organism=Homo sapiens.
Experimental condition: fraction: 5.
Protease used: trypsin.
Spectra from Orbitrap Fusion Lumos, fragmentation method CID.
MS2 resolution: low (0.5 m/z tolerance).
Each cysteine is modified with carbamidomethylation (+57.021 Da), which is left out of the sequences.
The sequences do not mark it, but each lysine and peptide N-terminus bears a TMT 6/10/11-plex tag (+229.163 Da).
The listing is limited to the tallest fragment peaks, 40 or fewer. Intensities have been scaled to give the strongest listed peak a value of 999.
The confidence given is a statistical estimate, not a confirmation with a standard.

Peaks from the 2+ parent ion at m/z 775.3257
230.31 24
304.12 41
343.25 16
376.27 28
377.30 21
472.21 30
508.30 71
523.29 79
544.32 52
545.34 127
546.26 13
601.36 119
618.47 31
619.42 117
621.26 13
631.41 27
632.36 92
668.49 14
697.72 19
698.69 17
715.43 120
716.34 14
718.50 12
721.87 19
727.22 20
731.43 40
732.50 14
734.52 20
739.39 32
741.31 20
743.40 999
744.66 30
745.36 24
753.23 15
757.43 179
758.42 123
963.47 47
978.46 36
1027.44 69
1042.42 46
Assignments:
508.30: b2
523.29: y5
1027.44: b6
1042.42: y9
Likeliest peptide: YDCPM[Oxidation]DSSSSR
Confidence in the match: good, 90%
Alternative assignments: none in contention
Modified residues: oxidation on M5
Calculated monoisotopic mass: 1548.6387 Da
Mass error: -1.2 ppm
Explained intensity: 9%
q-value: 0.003
Measured neutral mass: 1548.637 Da